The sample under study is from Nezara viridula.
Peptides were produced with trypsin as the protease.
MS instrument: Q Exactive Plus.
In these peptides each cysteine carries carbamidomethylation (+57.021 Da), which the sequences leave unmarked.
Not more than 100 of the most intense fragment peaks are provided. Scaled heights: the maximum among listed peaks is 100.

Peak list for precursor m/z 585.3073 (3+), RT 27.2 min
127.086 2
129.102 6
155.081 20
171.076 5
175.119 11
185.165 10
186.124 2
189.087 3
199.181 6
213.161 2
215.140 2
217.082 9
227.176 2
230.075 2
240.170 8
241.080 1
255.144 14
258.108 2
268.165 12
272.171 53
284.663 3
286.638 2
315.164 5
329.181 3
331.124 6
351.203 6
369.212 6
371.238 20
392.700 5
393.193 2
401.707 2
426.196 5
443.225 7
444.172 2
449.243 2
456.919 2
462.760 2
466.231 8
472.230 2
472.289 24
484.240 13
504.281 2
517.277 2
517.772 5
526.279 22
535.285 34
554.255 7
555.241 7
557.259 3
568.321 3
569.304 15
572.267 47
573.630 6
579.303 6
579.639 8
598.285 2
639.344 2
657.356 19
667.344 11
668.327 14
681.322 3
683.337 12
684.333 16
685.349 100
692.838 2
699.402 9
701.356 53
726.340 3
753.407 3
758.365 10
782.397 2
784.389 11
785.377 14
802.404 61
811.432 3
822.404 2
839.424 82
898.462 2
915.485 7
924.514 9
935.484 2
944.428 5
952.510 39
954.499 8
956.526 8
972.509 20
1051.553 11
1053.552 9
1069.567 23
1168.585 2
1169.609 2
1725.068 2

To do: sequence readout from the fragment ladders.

The neutral mass calculated from the precursor m/z 585.3073 and charge 3+ is 1752.900 Da.

y series, C-terminal end first, starting from the mass of water plus a proton (19.018):
y1 175.119: +156.101 = R
y2 272.171: +97.052 = P
y3 371.238: +99.067 = V
y4 472.289: +101.051 = T
y6 701.356: +229.067 = a gap consistent with D + N
y7 802.404: +101.048 = T
y8 915.485: +113.081 = L/I
y9 972.509: +57.024 = G
y10 1069.567: +97.058 = P
From the last y ion up to MH+: 684.34 = a gap (residues unknown)

Beginning at a proton (1.007), read the b ions from the N-terminus:
b2 186.124: +185.117 = a gap consistent with G + K
b3 315.164: +129.040 = E
b4 443.225: +128.061 = Q
b5 572.267: +129.042 = E
b6 685.349: +113.082 = L/I
b7 782.397: +97.048 = P
b8 839.424: +57.027 = G
b9 952.510: +113.086 = L/I
b10 1053.552: +101.042 = T
b11 1168.585: +115.033 = D

Across the two ladders, b 1168.585 to the complement of y 472.289: 114.04 = N

That gives [gap 185.117]EQELPGLTDNTVPR; these steps do not settle the rest. I and L are not distinguished.

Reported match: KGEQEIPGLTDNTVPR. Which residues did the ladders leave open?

The gap of 185.117 is KG, calculated 185.116.
Calculated mass 1752.901 Da; observed 1752.900 Da.

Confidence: near certain
Annotation: 127.086 -> int(PG-CO), 155.081 -> int(PG), 175.119 -> y1, 186.124 -> b2, 189.087 -> int(TD-CO), 215.140 -> int(LT), 217.082 -> int(TD), 230.075 -> int(DN), 255.144 -> y2-NH3, 258.108 -> int(EQ), 268.165 -> int(IPG), 272.171 -> y2, 284.663 -> y5-H2O²⁺, 286.638 -> b5²⁺, 315.164 -> b3, 331.124 -> int(TDN), 369.212 -> int(PGLT), 371.238 -> y3, 392.700 -> y7-H2O²⁺, 393.193 -> y7-NH3²⁺, 401.707 -> y7²⁺, 426.196 -> b4-NH3, 443.225 -> b4, 444.172 -> int(GEQE), 449.243 -> y8-H2O²⁺, 472.289 -> y4, 484.240 -> int(PGLTD), 526.279 -> y10-H2O²⁺, 535.285 -> y10²⁺, 554.255 -> b5-H2O, 555.241 -> b5-NH3, 568.321 -> y5-H2O, 569.304 -> y5-NH3, 572.267 -> b5, 579.303 -> prec-H2O³⁺, 579.639 -> prec-H2O³⁺ isotope, 598.285 -> int(PGLTDN), 657.356 -> a6, 667.344 -> b6-H2O, 668.327 -> b6-NH3, 683.337 -> y6-H2O, 684.333 -> y6-NH3, 685.349 -> b6, 701.356 -> y6, 782.397 -> b7, 784.389 -> y7-H2O, 785.377 -> y7-NH3, 802.404 -> y7, 811.432 -> a8, 822.404 -> b8-NH3, 839.424 -> b8, 898.462 -> y8-NH3, 915.485 -> y8, 924.514 -> a9, 935.484 -> b9-NH3, 952.510 -> b9, 954.499 -> y9-H2O, 972.509 -> y9, 1051.553 -> y10-H2O, 1053.552 -> b10, 1069.567 -> y10, 1168.585 -> b11